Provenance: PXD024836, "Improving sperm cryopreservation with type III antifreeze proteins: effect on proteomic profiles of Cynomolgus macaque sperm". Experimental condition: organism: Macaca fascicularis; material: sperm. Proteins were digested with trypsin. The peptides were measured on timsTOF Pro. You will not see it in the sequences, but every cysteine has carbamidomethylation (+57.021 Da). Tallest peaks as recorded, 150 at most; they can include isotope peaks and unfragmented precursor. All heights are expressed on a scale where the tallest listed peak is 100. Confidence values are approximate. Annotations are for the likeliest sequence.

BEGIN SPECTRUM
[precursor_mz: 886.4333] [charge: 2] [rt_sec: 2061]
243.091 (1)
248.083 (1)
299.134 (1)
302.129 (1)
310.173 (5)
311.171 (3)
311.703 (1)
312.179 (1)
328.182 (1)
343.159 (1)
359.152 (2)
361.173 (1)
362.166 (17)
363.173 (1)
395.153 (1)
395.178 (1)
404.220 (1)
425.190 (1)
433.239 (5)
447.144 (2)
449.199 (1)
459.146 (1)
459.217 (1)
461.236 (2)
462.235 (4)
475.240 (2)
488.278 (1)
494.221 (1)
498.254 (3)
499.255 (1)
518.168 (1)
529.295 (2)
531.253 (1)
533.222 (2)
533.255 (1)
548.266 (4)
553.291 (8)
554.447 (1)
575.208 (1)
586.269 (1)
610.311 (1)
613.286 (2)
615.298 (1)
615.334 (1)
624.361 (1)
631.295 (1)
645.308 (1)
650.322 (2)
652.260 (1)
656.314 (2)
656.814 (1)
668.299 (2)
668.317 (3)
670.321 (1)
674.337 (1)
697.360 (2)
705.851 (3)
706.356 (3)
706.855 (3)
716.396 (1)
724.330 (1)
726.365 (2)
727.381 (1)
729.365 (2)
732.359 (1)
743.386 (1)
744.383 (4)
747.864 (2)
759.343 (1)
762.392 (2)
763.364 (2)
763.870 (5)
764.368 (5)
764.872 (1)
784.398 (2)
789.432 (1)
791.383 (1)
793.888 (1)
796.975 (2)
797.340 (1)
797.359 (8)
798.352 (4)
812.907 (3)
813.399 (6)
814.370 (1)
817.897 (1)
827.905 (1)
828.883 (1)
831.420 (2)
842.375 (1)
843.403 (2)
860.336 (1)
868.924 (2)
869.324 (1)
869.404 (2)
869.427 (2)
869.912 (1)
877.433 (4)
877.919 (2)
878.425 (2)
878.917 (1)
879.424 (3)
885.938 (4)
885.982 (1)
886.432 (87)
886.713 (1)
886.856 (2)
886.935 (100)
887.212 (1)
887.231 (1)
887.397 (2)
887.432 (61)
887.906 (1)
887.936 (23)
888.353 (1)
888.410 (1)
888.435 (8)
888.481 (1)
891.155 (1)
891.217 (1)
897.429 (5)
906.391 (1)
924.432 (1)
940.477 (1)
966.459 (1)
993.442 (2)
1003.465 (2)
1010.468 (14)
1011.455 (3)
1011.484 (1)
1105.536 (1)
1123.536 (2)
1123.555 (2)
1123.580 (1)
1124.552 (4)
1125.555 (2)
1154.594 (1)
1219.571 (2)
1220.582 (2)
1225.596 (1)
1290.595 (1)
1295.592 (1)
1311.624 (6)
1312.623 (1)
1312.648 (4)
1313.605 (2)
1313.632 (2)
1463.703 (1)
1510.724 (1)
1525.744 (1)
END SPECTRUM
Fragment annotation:
310.173 → y2
553.291 → y4
668.317 → y5
797.359 → y6
1010.468 → y8
1123.555 → y9
1311.624 → y11
656.314 → y11(2+)
705.851 → y12(2+)
763.364 → y13(2+)
812.907 → y14(2+)
362.166 → b3
461.236 → b4
548.266 → b5
762.392 → b7
1219.571 → b11
674.337 → b12(2+)
993.442 → y8-NH3
1105.536 → y9-H2O
631.295 → b6-H2O
744.383 → b7-H2O
433.239 → a4
877.433 → precursor-H2O(2+)
877.919 → precursor-NH3(2+)
886.432 → precursor(2+)
302.129 → internal DVS
343.159 → internal NVE
359.152 → internal DKD
656.814 → y11(2+) iso1
706.356 → y12(2+) iso1
706.855 → y12(2+) iso2
878.425 → precursor-NH3(2+) iso1
886.935 → precursor(2+) iso1
1312.623 → y11 iso1
Likeliest peptide: FVDVSTLNVEDKDYK
Certainty: confident
PTMs: none | Molecular formula: C79H122N18O28 | Bond coverage: 12 of 14 | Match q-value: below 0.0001 | Order not fixed by the main ion series: N8-V9, Y14-K15